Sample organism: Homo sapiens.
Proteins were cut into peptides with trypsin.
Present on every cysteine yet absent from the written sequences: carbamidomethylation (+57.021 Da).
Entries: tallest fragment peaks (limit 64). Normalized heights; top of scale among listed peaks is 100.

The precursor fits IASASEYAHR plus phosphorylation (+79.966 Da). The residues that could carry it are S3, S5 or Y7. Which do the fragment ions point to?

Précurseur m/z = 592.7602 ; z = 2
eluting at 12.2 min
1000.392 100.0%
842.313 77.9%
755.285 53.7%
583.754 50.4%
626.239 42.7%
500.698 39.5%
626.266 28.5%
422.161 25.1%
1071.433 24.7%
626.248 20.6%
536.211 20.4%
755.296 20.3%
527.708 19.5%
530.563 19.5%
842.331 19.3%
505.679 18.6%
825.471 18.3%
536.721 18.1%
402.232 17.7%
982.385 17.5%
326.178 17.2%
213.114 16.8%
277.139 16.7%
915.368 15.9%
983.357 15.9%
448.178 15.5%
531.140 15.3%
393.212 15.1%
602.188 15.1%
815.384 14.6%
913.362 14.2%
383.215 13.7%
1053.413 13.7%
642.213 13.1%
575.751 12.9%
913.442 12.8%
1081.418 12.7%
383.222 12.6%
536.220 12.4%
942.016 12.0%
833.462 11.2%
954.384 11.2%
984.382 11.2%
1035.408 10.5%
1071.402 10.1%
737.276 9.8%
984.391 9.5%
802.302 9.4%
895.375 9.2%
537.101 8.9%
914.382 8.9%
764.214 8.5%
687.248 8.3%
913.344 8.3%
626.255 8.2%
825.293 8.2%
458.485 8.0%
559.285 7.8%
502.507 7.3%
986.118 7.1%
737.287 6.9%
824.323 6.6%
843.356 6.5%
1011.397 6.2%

A modification at Y7 accounts for y4 at 626.248 and y5 at 755.285, whereas one at S5 does not. Ion(s) y4 at 626.248, y5 at 755.285 and y6 at 842.313: match for Y7, no match for S3. Modification site Y7, peptide IASASEY[+79.9663]AHR.

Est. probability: 0.99
Fragment annotation:
383.215 y3 +AHR
626.248 y4 +Y[+79.9663]
755.285 y5 +E
842.313 y6 +S
913.362 y7 +A
1000.392 y8 +S
500.698 y8 2+
1071.433 y9 +A
536.220 y9 2+
802.302 b7
737.276 y5-H2O
824.323 y6-H2O
825.293 y6-NH3
448.178 y7-H2O 2+
982.385 y8-H2O
983.357 y8-NH3
1053.413 y9-H2O
527.708 y9-NH3 2+
583.754 precursor-H2O 2+